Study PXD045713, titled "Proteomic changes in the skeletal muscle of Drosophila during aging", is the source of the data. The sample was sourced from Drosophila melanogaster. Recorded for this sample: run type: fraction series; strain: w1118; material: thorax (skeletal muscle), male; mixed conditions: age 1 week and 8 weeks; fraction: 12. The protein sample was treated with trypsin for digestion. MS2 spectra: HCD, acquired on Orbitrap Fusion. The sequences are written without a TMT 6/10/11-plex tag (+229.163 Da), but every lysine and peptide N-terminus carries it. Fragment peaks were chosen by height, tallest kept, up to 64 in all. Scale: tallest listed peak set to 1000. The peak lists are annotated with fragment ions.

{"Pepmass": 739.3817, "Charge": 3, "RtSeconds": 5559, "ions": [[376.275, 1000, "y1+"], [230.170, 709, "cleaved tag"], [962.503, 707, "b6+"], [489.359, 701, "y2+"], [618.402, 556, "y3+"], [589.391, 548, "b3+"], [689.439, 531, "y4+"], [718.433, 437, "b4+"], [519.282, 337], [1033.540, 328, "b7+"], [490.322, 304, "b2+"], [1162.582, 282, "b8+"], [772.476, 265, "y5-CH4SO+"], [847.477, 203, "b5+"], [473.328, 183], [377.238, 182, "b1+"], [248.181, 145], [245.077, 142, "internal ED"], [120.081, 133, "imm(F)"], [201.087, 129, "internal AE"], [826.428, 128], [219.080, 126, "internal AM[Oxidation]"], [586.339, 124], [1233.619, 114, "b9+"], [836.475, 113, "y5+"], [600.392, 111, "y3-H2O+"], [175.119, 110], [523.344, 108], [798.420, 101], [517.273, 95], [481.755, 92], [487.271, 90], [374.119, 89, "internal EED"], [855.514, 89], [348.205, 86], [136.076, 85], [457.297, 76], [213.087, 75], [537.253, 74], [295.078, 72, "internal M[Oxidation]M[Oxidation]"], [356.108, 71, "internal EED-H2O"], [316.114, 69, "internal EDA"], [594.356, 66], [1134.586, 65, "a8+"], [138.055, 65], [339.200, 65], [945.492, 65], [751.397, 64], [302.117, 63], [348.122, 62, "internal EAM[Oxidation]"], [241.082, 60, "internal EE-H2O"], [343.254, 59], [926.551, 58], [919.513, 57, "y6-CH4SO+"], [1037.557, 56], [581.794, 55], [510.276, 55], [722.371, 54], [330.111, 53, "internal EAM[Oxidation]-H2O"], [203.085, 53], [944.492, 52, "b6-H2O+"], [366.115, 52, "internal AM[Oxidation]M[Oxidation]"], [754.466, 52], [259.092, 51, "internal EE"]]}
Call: FLVEEDAEAM[Oxidation]M[Oxidation]AELK (confident)
PTMs: oxidation on M10 and oxidation on M11
Elemental formula: C91[13C]8H160N18[15N]2O32S2
Calculated monoisotopic mass: 2215.1158 Da
Mass error: +3.4 ppm
Backbone bonds with an ion: 14 of 14
Organism: Drosophila melanogaster